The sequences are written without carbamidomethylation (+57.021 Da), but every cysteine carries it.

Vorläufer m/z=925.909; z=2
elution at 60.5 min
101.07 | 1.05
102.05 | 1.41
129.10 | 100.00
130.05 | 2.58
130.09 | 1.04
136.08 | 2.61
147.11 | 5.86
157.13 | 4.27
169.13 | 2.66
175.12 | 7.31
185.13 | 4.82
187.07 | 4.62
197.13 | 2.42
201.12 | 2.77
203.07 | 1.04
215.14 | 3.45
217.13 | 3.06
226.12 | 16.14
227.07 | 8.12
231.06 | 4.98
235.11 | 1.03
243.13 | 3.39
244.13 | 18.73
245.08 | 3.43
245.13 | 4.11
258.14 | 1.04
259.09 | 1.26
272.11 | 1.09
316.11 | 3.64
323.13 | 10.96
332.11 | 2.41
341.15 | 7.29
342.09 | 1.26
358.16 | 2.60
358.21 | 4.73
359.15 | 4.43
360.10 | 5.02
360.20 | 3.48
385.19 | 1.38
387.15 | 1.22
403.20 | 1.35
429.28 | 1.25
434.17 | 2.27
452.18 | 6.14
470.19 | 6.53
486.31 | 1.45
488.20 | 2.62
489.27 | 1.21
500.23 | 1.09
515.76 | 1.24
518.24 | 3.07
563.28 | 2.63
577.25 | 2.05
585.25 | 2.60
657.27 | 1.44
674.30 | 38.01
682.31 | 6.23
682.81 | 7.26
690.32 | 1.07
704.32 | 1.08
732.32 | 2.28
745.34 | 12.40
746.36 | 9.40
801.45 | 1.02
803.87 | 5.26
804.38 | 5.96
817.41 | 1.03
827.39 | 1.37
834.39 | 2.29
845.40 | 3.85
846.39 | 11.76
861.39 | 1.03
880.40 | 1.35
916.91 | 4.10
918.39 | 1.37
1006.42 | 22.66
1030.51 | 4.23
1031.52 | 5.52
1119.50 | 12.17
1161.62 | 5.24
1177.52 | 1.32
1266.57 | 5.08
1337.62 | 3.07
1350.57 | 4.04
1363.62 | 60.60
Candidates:
1) (+42.01)-SDDKPFLCTAPGCGQR (99%)
Modifications: acetylation on the N-terminus; Molecular formula: C76H119N23O27S2; Calculated monoisotopic mass: 1849.8087 Da; Precursor neutral mass: 1849.803 Da; Residues the ladder does not order: G12-C13, G14-Q15
Matched peaks: imm(Q) at 101.07, a1 at 102.05, b1 at 130.05, y1 at 175.12, int(DD-CO) at 203.07, int(PF-CO) at 217.13, int(APG) at 226.12, b2-H2O at 227.07, int(DD) at 231.06, int(DK) at 244.13, b2 at 245.08, int(PF) at 245.13, a3 at 332.11, b3-H2O at 342.09, int(PFL) at 358.21, int(DDK) at 359.15, b3 at 360.10, y3 at 360.20, b4-H2O at 470.19, int(KPFL) at 486.31, b4 at 488.20, int(PFLC) at 518.24, y5 at 577.25, b5 at 585.25, y6-NH3 at 657.27, y6 at 674.30, y12(2+) at 682.31, y12(2+) iso1 at 682.81, int(PFLCTA) at 690.32, a6 at 704.32, b6 at 732.32, y7 at 745.34, y13(2+) at 746.36, y14(2+) at 803.87, y14(2+) iso1 at 804.38, a7 at 817.41, b7-H2O at 827.39, b7 at 845.40, y8 at 846.39, y15(2+) at 861.39, prec-H2O(2+) at 916.91, y9 at 1006.42, y10 at 1119.50, b10 at 1177.52, y11 at 1266.57, y12 at 1363.62

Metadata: The sample was sourced from Homo sapiens. Sample details: method: strong cation exchange fractionation; extract: strong cation exchange peptide fraction; fraction: SCX fraction 3. Note that fragmentation was by HCD.